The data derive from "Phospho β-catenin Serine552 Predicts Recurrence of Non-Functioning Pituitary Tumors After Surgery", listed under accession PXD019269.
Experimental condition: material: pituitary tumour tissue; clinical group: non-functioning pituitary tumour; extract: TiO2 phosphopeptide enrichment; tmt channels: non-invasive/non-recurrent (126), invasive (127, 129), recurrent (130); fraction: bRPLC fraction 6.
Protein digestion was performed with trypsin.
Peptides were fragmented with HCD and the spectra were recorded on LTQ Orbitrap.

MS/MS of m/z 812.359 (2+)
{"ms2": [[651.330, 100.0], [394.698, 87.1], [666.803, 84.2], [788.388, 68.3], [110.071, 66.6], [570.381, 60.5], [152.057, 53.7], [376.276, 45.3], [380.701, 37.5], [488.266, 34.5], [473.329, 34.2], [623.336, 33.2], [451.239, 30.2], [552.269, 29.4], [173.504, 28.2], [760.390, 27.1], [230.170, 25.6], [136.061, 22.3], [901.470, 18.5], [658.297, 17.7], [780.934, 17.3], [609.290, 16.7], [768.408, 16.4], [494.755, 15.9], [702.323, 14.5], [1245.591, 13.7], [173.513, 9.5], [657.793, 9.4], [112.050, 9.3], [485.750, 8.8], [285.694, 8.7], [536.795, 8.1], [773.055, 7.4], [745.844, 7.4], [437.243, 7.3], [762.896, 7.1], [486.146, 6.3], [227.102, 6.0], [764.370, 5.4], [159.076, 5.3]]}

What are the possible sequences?
[+229.1629]-GSNYHLSDNDASD (99%)

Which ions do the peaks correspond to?
  488.266 b3 +[+229.1629]-GSN
  651.330 b4 +Y
  788.388 b5 +H
  901.470 b6 +L
  451.239 b6++
  494.755 b7++ +S
  552.269 b8++ +D
  609.290 b9++ +N
  666.803 b10++ +D
  702.323 b11++ +A
  745.844 b12++ +S
  485.750 b7-H2O++
  657.793 b10-H2O++
  658.297 b10-NH3++
  623.336 a4
  760.390 a5
  159.076 AS internal
  110.071 immonium H
  230.170 whole tag

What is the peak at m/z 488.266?
mz=488.266; ion=b3; description=the first 3 residues (GSN), charge 1+

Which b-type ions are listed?
b3, b4, b5, b6, b7, b8, b9, b10, b11 and b12.

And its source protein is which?
Proton myo-inositol cotransporter (SLC2A13, Q96QE2), residues 634 to 646.

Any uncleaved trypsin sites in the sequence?
The peptide contains none.